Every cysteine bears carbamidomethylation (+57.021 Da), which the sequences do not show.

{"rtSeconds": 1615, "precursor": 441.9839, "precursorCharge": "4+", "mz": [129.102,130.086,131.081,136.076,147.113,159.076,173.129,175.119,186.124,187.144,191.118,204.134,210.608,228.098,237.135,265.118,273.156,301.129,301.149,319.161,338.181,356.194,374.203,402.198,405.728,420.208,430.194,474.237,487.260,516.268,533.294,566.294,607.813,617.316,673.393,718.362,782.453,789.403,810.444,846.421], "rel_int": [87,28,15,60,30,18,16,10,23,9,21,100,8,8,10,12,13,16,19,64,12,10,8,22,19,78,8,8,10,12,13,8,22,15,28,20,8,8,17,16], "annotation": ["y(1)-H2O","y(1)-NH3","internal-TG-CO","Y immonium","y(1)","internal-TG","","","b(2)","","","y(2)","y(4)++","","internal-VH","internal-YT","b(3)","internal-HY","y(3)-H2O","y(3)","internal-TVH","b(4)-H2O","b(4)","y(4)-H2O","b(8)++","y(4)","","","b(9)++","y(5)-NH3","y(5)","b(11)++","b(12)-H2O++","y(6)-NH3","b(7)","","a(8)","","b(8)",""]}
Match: KGSTVTVHYTGTLTN[+0.9840]GK, confident
Mods: deamidation on N15
Elemental formula: C76H125N21O27
Mass error: +0.6 ppm
Intensity explained: 86%
From protein: peptidylprolyl isomerase (LOC127365409, A0A8P4G2E0)
Protein's organism: Dicentrarchus labrax
Residues the ladder does not order: K1-G2, V5-V7, T10-G11

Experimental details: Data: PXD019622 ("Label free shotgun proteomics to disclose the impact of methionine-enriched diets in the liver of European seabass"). Organism of origin: Dicentrarchus labrax. Conditions of this sample: material: liver; time: 85 days of feeding. Protein cleavage by trypsin. Spectrometer: Q Exactive.